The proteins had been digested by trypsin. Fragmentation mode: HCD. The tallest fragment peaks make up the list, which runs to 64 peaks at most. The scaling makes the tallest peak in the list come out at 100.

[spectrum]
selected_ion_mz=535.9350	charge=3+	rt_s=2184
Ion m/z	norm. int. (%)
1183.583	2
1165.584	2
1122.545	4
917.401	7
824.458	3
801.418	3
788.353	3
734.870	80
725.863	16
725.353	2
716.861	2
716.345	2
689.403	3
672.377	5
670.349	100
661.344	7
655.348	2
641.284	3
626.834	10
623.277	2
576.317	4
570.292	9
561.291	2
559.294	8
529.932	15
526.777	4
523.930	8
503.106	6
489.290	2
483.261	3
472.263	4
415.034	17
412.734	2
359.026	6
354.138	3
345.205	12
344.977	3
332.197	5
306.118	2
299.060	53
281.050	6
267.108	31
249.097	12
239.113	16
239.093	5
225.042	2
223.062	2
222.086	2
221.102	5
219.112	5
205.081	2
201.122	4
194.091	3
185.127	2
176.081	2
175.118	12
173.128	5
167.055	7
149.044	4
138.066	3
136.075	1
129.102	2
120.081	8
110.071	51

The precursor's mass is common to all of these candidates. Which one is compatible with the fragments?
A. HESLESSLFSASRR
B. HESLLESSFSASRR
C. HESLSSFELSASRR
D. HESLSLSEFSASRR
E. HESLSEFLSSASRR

C

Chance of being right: 99%
What each peak is:
110.071: immonium H
120.081: immonium F
173.128: internal SL-CO
175.118: y1
201.122: internal SL
239.113: a2
249.097: b2-H2O
267.108: b2
345.205: y6++
354.138: b3
472.263: y4-NH3
483.261: y8++
489.290: y4
526.777: y9++
529.932: p-H2O+++
559.294: y5-NH3
561.291: y10-H2O++
570.292: y10++
576.317: y5
623.277: b6-H2O
626.834: y11++
641.284: b6
661.344: y12-H2O++
670.349: y12++
672.377: y6-NH3
689.403: y6
716.345: b13++
725.863: y13-H2O++
734.870: y13++
788.353: b7
801.418: y7-NH3
917.401: b8
1122.545: y10-NH3